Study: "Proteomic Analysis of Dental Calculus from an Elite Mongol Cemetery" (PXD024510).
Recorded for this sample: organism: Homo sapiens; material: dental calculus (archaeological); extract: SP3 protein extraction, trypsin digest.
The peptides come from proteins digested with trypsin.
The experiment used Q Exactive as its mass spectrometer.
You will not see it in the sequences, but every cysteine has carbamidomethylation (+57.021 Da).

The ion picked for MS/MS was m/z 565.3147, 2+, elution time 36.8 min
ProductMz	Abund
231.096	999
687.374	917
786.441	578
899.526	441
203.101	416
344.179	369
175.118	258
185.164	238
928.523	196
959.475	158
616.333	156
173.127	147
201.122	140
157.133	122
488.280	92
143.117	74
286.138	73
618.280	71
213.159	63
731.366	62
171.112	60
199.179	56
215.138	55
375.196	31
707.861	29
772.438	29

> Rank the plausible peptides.
TELVAQIAER
Confidence in the match: very strong, 99%

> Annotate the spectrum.
* 175.118 = y1
* 375.196 = y3
* 488.280 = y4
* 616.333 = y5
* 687.374 = y6
* 786.441 = y7
* 899.526 = y8
* 231.096 = b2
* 344.179 = b3
* 203.101 = a2
* 143.117 = VA-CO internal
* 171.112 = VA internal
* 185.164 = LV-CO internal
* 213.159 = LV internal

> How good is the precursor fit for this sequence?
Using the theoretical m/z of 565.3142, one obtains an error of +0.8 ppm.

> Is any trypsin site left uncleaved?
It has none.

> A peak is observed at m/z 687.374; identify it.
m/z 687.374 is y6: the last 6 residues (AQIAER), charge 1+.